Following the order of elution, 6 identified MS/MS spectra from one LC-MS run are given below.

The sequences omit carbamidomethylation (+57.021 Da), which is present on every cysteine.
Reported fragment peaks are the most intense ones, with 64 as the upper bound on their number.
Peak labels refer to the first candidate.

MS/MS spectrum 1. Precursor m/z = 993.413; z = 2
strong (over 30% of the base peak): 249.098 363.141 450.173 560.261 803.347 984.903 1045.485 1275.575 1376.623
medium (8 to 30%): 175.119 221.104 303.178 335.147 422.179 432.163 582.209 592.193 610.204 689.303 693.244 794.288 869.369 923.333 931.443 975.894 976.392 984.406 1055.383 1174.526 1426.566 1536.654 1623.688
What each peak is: {"y1": 175.12, "y3": 303.18, "y5": 560.26, "y6": 689.30, "y7": 803.35, "y8": 931.44, "y9": 1045.49, "y10": 1174.53, "y11": 1275.58, "y12": 1376.62, "y13": 1536.65, "y14": 1623.69, "y15^2": 869.37, "b2": 249.10, "b3": 363.14, "b4": 450.17, "b5": 610.20, "b9": 1055.38, "b12": 1426.57, "b4-18": 432.16, "b5-18": 592.19, "b6-18": 693.24, "b7-18": 794.29, "b8-18": 923.33, "a2": 221.10, "a3": 335.15, "a4": 422.18, "a5": 582.21, "prec-18^2": 984.41, "prec-17^2": 984.90}
Best match: [-17.0265]-QHNSCTTENKNEPCGAR [almost certain, 99%]
Monoisotopic mass: 1984.8116 Da

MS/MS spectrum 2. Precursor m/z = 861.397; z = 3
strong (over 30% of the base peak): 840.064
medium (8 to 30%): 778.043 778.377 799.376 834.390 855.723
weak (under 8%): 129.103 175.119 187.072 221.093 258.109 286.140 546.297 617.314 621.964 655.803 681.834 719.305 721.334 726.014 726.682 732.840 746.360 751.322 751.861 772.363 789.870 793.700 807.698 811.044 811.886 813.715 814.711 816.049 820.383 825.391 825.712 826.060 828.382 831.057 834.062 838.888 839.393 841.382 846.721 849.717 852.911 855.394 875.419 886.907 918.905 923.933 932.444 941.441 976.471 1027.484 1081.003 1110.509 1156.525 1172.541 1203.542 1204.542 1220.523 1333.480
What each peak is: {"y1": 175.12, "y4": 546.30, "y8": 976.47, "y10^2": 617.31, "y11^2": 681.83, "y12^2": 746.36, "y15^2": 932.44, "y20^3": 799.38, "b2": 187.07, "b3": 258.11, "b7": 719.31, "b11": 1220.52, "b16^2": 918.91, "b21^2": 1204.54, "y15-17^2": 923.93, "y18-17^2": 1081.00, "b10-64": 1027.48, "b11-64": 1156.53, "prec-64^3": 840.06, "prec-18^3": 855.39, "prec-17^3": 855.72}
Best match: ADAM[+15.9949]AKDRSEEERTTEAEKNER [almost certain, 99%]
Monoisotopic mass: 2581.1674 Da

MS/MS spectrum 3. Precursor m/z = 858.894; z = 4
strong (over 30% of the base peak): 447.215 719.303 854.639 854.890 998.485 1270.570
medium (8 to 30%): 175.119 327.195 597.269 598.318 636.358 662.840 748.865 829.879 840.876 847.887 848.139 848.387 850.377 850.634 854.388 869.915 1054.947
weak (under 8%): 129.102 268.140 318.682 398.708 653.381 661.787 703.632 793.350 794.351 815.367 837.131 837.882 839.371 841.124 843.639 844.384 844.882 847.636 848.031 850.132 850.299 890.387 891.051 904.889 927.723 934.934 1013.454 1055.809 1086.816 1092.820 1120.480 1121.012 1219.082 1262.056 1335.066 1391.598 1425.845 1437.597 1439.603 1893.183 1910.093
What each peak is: {"y1": 175.12, "y5": 653.38, "y5^2": 327.20, "y10^2": 598.32, "y11^2": 662.84, "y13^2": 748.87, "y15^2": 869.92, "y17^2": 998.49, "y22^2": 1270.57, "y27^3": 1055.81, "b2": 268.14, "b7^2": 447.22, "b10^2": 597.27, "b11^2": 661.79, "b12": 1437.60, "b12^2": 719.30, "b15^2": 904.89, "b18^2": 1054.95, "b18^3": 703.63, "b28^3": 1086.82, "y5-17": 636.36, "y5-17^2": 318.68, "y22-17^2": 1262.06, "prec-18^4": 854.39, "prec-17^4": 854.64, "prec-17^4 iso1": 854.89}
Best match: [-17.0265]-QRQPREDGNEEDKENQGDETQGQQPPQRR [highly likely, 90%]
Monoisotopic mass: 3431.5435 Da

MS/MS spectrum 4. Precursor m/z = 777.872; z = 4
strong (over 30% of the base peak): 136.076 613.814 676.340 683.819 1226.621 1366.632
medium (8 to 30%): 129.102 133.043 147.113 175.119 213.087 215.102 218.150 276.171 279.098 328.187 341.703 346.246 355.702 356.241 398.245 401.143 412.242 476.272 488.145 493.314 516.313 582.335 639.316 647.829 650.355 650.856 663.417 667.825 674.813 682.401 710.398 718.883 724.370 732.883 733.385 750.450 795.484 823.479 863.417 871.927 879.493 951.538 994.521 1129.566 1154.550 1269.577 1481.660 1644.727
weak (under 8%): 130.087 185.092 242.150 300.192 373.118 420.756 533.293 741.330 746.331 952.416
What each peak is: {"y1": 147.11, "y2": 218.15, "y3": 346.25, "y4": 493.31, "y6": 663.42, "y7": 750.45, "y8": 879.49, "y9": 994.52, "y10": 1154.55, "y11": 1269.58, "y12": 1366.63, "y12^2": 683.82, "y13": 1481.66, "y13^2": 741.33, "y14": 1644.73, "b3": 356.24, "b5": 582.34, "b7": 710.40, "b7^2": 355.70, "b8": 823.48, "b8^2": 412.24, "b9": 951.54, "b9^2": 476.27, "b10^2": 533.29, "b12^2": 647.83, "b13^2": 676.34, "b14^2": 732.88, "b16^2": 871.93, "y1-18": 129.10, "y1-17": 130.09, "y12-18^2": 674.81, "b12-17^2": 639.32, "b13-17^2": 667.83, "b14-17^2": 724.37, "b16-17^2": 863.42, "a7": 682.40, "a8": 795.48, "int(DP-28)": 185.09, "int(DP)": 213.09, "int(LQ)": 242.15, "int(FK)": 276.17, "int(YD)": 279.10, "int(PDC)": 373.12, "int(NNDG)": 401.14, "int(DPDC)": 488.15, "immonium C(cam)": 133.04, "immonium Y": 136.08, "b14^2 iso1": 733.39}
Best match: RAKPEGALQNNDGLYDPDCDESGLFKAK [almost certain, 99%]
Monoisotopic mass: 3107.4618 Da

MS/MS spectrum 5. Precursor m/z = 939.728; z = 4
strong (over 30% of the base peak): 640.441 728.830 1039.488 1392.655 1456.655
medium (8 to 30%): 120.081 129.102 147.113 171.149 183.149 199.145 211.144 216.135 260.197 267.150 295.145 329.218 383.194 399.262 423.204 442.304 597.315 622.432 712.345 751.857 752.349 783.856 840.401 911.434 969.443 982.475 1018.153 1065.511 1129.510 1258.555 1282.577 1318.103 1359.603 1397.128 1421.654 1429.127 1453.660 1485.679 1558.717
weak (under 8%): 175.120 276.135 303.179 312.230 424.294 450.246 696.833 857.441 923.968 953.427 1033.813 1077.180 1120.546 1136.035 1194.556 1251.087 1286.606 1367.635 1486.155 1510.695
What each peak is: {"y1": 147.11, "y2": 260.20, "y21^2": 1282.58, "y22^2": 1318.10, "y23^2": 1367.64, "y25^2": 1453.66, "y25^3": 969.44, "y27^2": 1558.72, "y27^3": 1039.49, "y28^3": 1077.18, "b2": 199.15, "b3": 312.23, "b4": 399.26, "b6": 640.44, "y1-18": 129.10, "y25-64^2": 1421.65, "b6-18": 622.43, "a2": 171.15, "int(LSK)": 329.22, "int(PIGD)": 383.19, "int(LSKL)": 442.30, "immonium F": 120.08}
Best match: VVLSKLPIGDVATQYFADRDM[+15.9949]FCAGRVPEEDLK [highly likely, 90%]
Monoisotopic mass: 3754.8699 Da

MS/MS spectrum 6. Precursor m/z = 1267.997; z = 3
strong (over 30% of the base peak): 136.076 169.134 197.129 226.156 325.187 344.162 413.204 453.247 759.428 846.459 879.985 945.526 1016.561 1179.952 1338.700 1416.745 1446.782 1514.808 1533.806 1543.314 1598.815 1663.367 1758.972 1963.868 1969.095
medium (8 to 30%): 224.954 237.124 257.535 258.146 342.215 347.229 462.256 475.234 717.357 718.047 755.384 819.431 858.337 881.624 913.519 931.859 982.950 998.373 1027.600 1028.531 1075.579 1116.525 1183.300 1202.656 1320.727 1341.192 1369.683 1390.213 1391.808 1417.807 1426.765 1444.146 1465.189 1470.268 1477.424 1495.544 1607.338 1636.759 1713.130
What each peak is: {"y3": 347.23, "y4": 462.26, "y7": 759.43, "y8": 846.46, "y9": 945.53, "y10": 1016.56, "y12": 1202.66, "y14": 1446.78, "y15": 1533.81, "y17": 1758.97, "y17^2": 879.99, "y19": 1969.10, "y26^2": 1338.70, "y28^2": 1416.75, "y30^2": 1514.81, "y31^2": 1543.31, "y32^2": 1607.34, "y35^3": 1179.95, "b6": 717.36, "y32-17^2": 1598.82, "b3-18": 344.16, "b29-17^2": 1470.27, "a2": 237.12, "int(PV-28)": 169.13, "int(PV)": 197.13, "int(PK)": 226.16, "int(SVA)": 258.15, "int(PVQ)": 325.19, "int(PSLD)": 413.20, "int(PVQQ)": 453.25, "immonium Y": 136.08}
Best match: YTPVQQGPVGVN[+0.9840]VTYGGDPIPKSPFSVAVSPSLDLSK [highly likely, 90%]
Monoisotopic mass: 3800.9513 Da

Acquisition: Sample species: Homo sapiens. Sample details: clinical group: histologically normal; time: fetal; material: gut; extract: basic reversed-phase peptide fractionation; method: basic reversed-phase fractionation, LTQ Orbitrap Elite; fraction: 02. Proteins were digested with trypsin. Fragmentation type: HCD.